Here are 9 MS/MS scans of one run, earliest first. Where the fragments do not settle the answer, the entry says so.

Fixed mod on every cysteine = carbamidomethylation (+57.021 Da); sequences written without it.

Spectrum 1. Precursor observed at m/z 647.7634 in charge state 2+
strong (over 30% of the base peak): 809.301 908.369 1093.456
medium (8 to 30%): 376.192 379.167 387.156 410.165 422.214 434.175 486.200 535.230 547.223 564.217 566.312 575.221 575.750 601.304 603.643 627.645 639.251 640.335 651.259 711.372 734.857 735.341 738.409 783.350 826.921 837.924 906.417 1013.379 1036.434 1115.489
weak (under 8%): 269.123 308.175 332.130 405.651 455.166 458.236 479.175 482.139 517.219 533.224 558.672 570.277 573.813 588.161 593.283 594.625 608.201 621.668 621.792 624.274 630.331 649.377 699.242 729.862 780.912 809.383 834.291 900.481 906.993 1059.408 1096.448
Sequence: NSGQVCNCAER
Chance of being right: 99%
Calculated monoisotopic mass: 1293.5190 Da
Explained intensity: 37%
Bonds covered: 5 of 10
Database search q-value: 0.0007
Protein: Lactaldehyde dehydrogenase (aldA, P25553)
Residues: 280-290
Assignments: [(387.156, "b4"), (517.219, "y4-H2O"), (535.230, "y4"), (547.223, "y9++"), (639.251, "precursor-NH3++"), (809.301, "y6"), (908.369, "y7"), (1036.434, "y8"), (1093.456, "y9")]

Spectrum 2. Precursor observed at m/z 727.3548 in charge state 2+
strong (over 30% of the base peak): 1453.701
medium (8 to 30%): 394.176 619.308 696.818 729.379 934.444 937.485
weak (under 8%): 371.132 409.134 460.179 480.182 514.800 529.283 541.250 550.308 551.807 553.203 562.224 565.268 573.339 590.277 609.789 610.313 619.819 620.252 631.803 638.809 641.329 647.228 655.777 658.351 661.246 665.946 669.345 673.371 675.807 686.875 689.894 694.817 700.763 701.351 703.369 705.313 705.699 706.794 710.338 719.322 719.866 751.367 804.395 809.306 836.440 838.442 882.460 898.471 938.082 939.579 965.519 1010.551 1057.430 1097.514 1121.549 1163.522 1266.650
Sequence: SEDGKTYTFHLR
Chance of being right: 70%
Assignments: [(610.313, "y10-H2O++"), (619.308, "y10++"), (673.371, "y5"), (836.440, "y6"), (937.485, "y7"), (1453.701, "precursor")]

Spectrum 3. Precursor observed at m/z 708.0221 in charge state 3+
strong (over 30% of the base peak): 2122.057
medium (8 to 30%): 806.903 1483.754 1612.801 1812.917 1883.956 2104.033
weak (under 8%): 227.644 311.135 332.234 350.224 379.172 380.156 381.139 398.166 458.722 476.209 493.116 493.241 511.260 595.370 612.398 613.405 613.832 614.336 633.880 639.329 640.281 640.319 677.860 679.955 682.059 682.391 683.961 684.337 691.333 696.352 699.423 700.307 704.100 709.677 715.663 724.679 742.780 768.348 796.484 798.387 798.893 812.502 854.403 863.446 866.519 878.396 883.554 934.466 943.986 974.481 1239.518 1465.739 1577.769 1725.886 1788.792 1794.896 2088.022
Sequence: no confident match

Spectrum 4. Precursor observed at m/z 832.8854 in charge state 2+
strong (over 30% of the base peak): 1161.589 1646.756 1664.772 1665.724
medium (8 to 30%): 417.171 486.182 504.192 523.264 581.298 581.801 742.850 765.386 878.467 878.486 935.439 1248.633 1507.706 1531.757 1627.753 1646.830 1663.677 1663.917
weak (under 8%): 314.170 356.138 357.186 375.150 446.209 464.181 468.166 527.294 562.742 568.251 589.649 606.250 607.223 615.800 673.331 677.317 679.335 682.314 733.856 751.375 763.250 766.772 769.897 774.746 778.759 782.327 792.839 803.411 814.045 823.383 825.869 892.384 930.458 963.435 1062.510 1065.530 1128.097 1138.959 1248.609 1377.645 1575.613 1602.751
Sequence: GTEESPGEIELYQGR
Chance of being right: 85%
Calculated monoisotopic mass: 1663.7689 Da
Explained intensity: 38%
Bonds covered: 6 of 14
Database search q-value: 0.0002
Protein: Inosine-5'-monophosphate dehydrogenase (guaB, P0ADG8)
Residues: 366-380
Assignments: [(486.182, "b5-H2O"), (504.192, "b5"), (523.264, "y4"), (581.298, "y10++"), (615.800, "y11-H2O++"), (765.386, "y6"), (878.467, "y7"), (1161.589, "y10"), (1248.633, "y11"), (1377.645, "y12"), (1664.772, "precursor")]

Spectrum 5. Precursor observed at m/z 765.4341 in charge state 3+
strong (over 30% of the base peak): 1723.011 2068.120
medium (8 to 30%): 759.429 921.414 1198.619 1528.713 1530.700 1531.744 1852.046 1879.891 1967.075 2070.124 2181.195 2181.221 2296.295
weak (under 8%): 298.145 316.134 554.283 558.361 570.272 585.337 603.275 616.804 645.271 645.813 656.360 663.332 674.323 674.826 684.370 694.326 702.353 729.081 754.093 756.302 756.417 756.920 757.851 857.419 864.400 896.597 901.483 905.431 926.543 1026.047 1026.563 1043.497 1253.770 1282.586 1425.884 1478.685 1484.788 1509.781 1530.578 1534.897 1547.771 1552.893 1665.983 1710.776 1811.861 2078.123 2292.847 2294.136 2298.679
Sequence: LLTDEGLEAVNKDKPLGAVALK
Chance of being right: 90%
Calculated monoisotopic mass: 2293.2893 Da
Explained intensity: 45%
Bonds covered: 10 of 21
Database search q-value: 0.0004
Protein: Maltose/maltodextrin-binding periplasmic protein (malE, P0AEY0)
Residues: 310-331
Assignments: [(554.283, "b5-H2O"), (558.361, "y6"), (759.429, "precursor-H2O+++"), (896.597, "y9"), (926.543, "y18++"), (1026.047, "y20-NH3++"), (1253.770, "y12"), (1509.781, "b14-NH3"), (1534.897, "y15-H2O"), (1552.893, "y15"), (1665.983, "y16"), (1723.011, "y17"), (1852.046, "y18"), (1967.075, "y19"), (2068.120, "y20"), (2181.221, "y21")]

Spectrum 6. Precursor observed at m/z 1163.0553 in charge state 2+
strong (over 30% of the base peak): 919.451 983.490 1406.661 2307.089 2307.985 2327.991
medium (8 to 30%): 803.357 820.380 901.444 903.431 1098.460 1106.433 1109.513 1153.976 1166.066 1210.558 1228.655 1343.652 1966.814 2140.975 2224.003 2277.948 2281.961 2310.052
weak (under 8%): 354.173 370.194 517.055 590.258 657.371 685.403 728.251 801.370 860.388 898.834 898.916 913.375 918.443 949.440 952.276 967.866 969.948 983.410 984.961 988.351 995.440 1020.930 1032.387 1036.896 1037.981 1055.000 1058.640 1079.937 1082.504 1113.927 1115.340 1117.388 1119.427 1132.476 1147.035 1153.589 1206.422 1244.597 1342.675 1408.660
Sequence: LATEFSGNVPVLNAGDGSNQHPT
Chance of being right: 90%
Calculated monoisotopic mass: 2324.1033 Da
Explained intensity: 27%
Bonds covered: 8 of 22
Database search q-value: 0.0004
Protein: Aspartate carbamoyltransferase catalytic subunit (pyrB, P0A788)
Residues: 115-137
Assignments: [(354.173, "y3"), (803.357, "b8-NH3"), (820.380, "b8"), (901.444, "b9-H2O"), (919.451, "b9"), (983.410, "y10"), (1055.000, "b21++"), (1210.558, "y12"), (1228.655, "b12"), (1342.675, "b13"), (1406.661, "y14"), (2140.975, "y21")]

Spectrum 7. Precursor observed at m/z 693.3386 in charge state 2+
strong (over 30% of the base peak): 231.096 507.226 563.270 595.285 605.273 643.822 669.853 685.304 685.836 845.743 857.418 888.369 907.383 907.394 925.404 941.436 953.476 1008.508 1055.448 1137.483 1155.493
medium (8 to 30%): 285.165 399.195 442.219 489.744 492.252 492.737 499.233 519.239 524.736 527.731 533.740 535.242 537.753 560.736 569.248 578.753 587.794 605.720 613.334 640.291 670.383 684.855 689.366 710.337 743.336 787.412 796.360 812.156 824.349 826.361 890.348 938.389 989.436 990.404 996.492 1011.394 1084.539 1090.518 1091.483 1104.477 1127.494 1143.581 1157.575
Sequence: TEFDKDNGFTVL
Chance of being right: 65%
Assignments: [(231.096, "b2"), (527.731, "b9++"), (569.248, "b10-H2O++"), (890.348, "b8-NH3"), (907.383, "b8"), (1008.508, "y9"), (1137.483, "b10-H2O"), (1155.493, "b10")]

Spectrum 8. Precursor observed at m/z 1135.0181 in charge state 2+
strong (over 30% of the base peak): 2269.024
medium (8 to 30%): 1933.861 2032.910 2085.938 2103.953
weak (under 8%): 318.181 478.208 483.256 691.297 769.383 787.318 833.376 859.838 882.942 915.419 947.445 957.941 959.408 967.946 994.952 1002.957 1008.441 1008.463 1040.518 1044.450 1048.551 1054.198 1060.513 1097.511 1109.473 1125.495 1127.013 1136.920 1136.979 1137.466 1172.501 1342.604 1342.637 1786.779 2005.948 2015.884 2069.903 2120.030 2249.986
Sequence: CTNPQWKEQGLNSENFVAF
Chance of being right: 99%
Calculated monoisotopic mass: 2268.0270 Da
Explained intensity: 76%
Bonds covered: 11 of 18
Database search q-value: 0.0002
Protein: Phosphoenolpyruvate carboxykinase (ATP) (pckA, Q8X733)
Residues: 175-193
Assignments: [(318.181, "y3-H2O"), (483.256, "y4"), (787.318, "b6"), (915.419, "b7"), (947.445, "y16++"), (1008.441, "b17-NH3++"), (1040.518, "y9"), (1044.450, "b8"), (1097.511, "y10"), (1172.501, "b9"), (1342.637, "b11"), (1786.779, "b15"), (1933.861, "b16"), (2015.884, "b17-NH3"), (2032.910, "b17"), (2085.938, "b18-H2O"), (2103.953, "b18"), (2269.024, "precursor")]

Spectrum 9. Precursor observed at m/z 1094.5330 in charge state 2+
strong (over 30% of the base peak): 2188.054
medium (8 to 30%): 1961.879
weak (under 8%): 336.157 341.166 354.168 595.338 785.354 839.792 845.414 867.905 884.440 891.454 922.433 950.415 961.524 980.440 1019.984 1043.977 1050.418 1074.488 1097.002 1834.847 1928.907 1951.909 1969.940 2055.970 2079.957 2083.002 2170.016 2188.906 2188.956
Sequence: LLGPDVGFDSINDRPMAEEL
Chance of being right: 60%
Assignments: [(595.338, "b6"), (845.414, "y7"), (1019.984, "b19-H2O++"), (1074.488, "y9"), (1961.879, "y18"), (2188.054, "precursor")]

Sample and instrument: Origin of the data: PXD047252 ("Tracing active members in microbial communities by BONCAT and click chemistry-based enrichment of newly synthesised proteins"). Organisms in this study: Saccharomyces cerevisiae and Escherichia coli str. K-12 substr. W3110. Sample conditions: extract: newly synthesised protein eluate (amino acid-blocked streptavidin beads). Digestion: trypsin. Spectra were acquired on Bruker Daltonics timsTOF series.